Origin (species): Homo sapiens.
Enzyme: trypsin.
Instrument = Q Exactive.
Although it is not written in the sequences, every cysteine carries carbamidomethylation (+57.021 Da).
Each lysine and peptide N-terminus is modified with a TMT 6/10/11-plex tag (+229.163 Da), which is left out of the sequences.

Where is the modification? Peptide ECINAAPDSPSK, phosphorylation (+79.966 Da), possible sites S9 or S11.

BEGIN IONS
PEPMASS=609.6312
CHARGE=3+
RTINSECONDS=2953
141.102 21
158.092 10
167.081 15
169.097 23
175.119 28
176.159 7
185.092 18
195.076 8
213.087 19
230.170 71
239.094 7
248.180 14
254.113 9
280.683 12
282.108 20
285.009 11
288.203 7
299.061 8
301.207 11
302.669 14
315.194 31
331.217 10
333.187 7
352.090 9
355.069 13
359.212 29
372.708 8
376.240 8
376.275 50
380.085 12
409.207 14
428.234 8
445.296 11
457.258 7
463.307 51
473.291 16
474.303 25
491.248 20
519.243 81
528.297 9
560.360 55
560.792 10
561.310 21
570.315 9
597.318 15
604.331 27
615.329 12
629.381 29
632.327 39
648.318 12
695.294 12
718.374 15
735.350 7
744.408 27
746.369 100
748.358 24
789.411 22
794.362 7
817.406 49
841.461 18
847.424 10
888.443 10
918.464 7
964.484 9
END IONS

Site assignment: S9 (ECINAAPDS[Phospho]PSK). S9 accounts for y3^2 at 280.683, y2 at 463.307 and y3 at 560.360, which S11 cannot do.

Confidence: 0.99
Assigned peaks:
141.102: int AP-CO
167.081: int PS-H2O
169.097: int AP
185.092: int PS
213.087: int PD
230.170: cleaved tag
280.683: y3^2
315.194: y4-H3PO4^2
331.217: a1
352.090: int S[Phospho]PS
359.212: b1
372.708: y5-H3PO4^2
376.275: y1
380.085: int PDS[Phospho]
445.296: y2-H2O
463.307: y2
491.248: a2
519.243: b2
560.360: y3
604.331: a3
629.381: y4-H3PO4
632.327: b3
718.374: a4
744.408: y5-H3PO4
746.369: b4
789.411: a5
817.406: b5
841.461: y6-H3PO4
888.443: b6